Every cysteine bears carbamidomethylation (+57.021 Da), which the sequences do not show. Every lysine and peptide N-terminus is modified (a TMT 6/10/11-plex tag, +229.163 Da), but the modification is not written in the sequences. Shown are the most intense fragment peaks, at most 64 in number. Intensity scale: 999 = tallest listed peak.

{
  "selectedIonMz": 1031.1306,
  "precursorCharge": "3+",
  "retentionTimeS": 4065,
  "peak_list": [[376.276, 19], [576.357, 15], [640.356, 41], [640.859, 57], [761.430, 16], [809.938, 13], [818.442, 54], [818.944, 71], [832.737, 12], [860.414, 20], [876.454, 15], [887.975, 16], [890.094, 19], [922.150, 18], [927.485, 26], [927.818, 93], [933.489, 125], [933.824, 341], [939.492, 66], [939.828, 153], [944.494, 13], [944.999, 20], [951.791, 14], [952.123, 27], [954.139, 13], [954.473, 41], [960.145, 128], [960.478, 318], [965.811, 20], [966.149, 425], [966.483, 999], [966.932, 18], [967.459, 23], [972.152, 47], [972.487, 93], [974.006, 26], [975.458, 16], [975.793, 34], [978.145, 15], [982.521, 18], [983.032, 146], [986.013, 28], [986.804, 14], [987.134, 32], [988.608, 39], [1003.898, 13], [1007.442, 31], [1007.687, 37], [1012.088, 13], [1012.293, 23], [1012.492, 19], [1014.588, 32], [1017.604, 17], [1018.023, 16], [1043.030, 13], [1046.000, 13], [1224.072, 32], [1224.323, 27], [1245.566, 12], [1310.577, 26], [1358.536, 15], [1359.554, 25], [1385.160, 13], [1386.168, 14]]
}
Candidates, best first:
1) NVSNKYDIQDHNT(ph)NS(ph)S(ph)AEK (confidence 50%)
Measured neutral mass: 3090.370 Da
Interpreted peaks:
  376.276 y1
  576.357 y3
  640.356 b7^2
  640.859 b7^2 isotope
  818.442 b10^2
  818.944 b10^2 isotope

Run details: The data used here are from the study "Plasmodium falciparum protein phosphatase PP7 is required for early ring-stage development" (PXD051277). The sample is from Plasmodium falciparum 3D7. Conditions of this sample: strain: 3D7 DiCre PP7-HA:loxP; material: schizonts (saponin-lysed parasite pellet); medium: RPMI 1640 with Albumax II in human erythrocytes; extract: SMOAC phosphopeptide enrichment, basic reversed-phase fractionation; tmt channels: vehicle (DMSO) vs rapamycin-induced PP7 disruption, 5 each; fraction: fraction 4. The peptides come from proteins digested with trypsin. These are CID spectra acquired on Orbitrap Eclipse.